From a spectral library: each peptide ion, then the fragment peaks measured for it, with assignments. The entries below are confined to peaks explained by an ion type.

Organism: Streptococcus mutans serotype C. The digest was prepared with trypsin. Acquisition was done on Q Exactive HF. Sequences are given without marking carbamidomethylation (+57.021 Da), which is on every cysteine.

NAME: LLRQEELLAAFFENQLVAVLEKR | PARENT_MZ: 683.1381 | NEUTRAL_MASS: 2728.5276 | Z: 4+
m/z,Abundance,annotation
303.21,16,y2
545.34,14,y4
644.40,15,y5
715.45,69,y6
769.42,70,b6
814.51,48,y7
882.50,100,b7
927.60,19,y8
995.59,14,b8
1066.61,13,b9
1169.68,35,y10
1298.73,14,y11
END
P(correct): 99%